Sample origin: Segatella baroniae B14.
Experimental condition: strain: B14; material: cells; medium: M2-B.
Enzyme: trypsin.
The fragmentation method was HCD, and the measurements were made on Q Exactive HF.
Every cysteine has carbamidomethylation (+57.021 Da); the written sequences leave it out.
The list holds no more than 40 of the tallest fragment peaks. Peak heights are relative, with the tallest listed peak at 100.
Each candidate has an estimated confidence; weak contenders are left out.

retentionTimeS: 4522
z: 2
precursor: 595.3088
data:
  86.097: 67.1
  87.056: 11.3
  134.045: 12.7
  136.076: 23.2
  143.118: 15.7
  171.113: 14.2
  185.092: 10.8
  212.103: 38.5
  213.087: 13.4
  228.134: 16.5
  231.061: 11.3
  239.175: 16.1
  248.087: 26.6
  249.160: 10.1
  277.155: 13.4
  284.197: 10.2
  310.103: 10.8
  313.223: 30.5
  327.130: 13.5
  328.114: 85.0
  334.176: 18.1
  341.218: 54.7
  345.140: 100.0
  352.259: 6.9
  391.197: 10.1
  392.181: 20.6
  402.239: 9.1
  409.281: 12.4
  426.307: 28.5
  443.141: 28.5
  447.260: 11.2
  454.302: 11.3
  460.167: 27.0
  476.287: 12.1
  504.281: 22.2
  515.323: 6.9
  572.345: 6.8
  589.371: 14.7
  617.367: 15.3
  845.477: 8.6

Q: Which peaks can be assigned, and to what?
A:
- y1, 134.045
- y2, 248.087
- y3, 345.140
- y4, 460.167
- b2, 171.113
- b3, 284.197
- b4, 341.218
- b5, 454.302
- b6, 617.367
- b8, 845.477
- y2-NH3, 231.061
- y3-H2O, 327.130
- y3-NH3, 328.114
- y4-NH3, 443.141
- a2, 143.118
- a4, 313.223
- a5, 426.307
- a6, 589.371
- internal-DP-CO, 185.092
- internal-PN, 212.103
- internal-DP, 213.087
- internal-GIG, 228.134
- internal-IY-CO, 249.160
- internal-IY, 277.155
- internal-GIY, 334.176
- internal-YLD, 392.181
- internal-IGIY, 447.260
- imm L/I, 86.097
- imm N, 87.056
- imm Y, 136.076

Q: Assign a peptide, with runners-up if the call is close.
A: IGIGIYLDPND, probability 0.99